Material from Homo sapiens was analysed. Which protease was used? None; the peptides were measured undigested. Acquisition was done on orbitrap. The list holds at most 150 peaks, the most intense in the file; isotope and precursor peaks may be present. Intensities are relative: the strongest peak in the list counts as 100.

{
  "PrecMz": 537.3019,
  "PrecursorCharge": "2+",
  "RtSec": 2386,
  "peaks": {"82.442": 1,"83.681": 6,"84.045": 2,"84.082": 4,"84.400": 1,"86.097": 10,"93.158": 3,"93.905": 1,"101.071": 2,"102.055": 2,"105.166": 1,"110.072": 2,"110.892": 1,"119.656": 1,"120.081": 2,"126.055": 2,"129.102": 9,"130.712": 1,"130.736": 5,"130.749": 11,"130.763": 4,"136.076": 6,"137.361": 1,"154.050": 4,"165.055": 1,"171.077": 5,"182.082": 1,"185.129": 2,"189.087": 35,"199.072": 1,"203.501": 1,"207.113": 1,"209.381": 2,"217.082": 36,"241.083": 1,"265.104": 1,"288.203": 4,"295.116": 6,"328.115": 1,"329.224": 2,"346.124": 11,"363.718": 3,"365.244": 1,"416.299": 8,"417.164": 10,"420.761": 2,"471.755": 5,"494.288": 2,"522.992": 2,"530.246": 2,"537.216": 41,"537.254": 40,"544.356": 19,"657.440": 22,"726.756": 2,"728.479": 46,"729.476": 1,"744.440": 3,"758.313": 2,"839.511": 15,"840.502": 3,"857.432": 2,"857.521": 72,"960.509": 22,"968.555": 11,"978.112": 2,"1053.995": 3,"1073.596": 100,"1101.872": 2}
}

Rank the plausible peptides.
SEEALQKRL, almost certain, 99%

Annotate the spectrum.
y2: 288.203
y3: 416.299
y4: 544.356
y5: 657.440
y5^2: 329.224
y6: 728.479
y7: 857.521
b2: 217.082
b3: 346.124
b4: 417.164
b5: 530.246
b8^2: 471.755
y7-H2O: 839.511
y7-NH3: 840.502
y8-H2O: 968.555
b2-H2O: 199.072
b3-H2O: 328.115
a2: 189.087
prec: 1073.596
internal AL: 185.129
immonium E-H2O: 84.045
immonium K-NH3: 84.082
immonium L/I: 86.097
immonium Q: 101.071
immonium E: 102.055
y6 M+1: 729.476

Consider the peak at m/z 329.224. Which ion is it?
The peak at m/z 329.224 is the ion y5^2, which here means the last 5 residues (LQKRL), charge 2+.

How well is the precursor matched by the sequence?
We calculate m/z 537.3011, so the error is +1.5 ppm.

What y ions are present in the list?
y2, y3, y4, y5, y6 and y7.

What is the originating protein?
Ribosome-binding protein 1 (RRBP1, Q9P2E9), residues 876 to 884.